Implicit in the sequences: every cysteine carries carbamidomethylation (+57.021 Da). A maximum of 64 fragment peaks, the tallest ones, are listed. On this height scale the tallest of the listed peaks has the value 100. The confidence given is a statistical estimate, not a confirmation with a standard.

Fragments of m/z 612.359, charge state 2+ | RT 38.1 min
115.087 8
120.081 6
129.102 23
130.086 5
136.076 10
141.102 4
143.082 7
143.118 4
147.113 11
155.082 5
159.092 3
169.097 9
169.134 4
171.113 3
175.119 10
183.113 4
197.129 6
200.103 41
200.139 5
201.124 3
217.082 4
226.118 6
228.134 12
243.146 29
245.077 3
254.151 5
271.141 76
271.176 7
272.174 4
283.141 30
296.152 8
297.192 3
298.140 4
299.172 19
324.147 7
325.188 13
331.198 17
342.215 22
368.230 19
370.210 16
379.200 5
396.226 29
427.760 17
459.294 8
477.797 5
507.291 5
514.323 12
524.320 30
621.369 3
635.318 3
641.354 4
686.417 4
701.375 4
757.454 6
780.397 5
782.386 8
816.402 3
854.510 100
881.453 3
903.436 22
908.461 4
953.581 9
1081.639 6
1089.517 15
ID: AAGAVPANLKPSK
Assignment confidence: 99%
Modifications: none
Molecular formula: C54H94N16O16
Calculated mass: 1222.7034 Da
Intensity explained: 74%
Backbone bonds with an ion: 9 of 12
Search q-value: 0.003
Protein: Microtubule-associated protein 1A (Map1a, Q9QYR6)
Order taken from the database: N8-L9, P11-S12
Ion assignments: 854.510 (y(8)), 271.141 (b(4)), 200.103 (b(3)), 283.141 (internal PAN), 524.320 (internal PANLK), 243.146 (a(4)), 396.226 (internal PANL), 129.102 (y(1)-H2O), 342.215 (a(5)), 299.172 (internal ANL), 427.760 (y(8)^2+), 331.198 (y(3)), 370.210 (b(5)), 325.188 (internal GAVP), 228.134 (internal NL), 147.113 (y(1)), 169.097 (internal PA), 953.581 (y(9)), 115.087 (a(2)), 459.294 (y(4)), 143.082 (b(2)), 197.129 (internal VP), 1081.639 (y(11)), 757.454 (y(7)), 130.086 (y(1)-NH3), 200.139 (internal NL-CO), 169.134 (internal VP-CO), 141.102 (internal PA-CO), 143.118 (internal AV-CO), 686.417 (y(6)), 171.113 (internal AV), 621.369 (internal PANLKP), 635.318 (b(8)-NH3)

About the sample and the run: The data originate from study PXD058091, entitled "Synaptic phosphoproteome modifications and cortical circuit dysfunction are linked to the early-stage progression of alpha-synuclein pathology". Origin (species): Mus musculus. Proteins were proteolysed with trypsin. These are HCD spectra acquired on Orbitrap Fusion Lumos.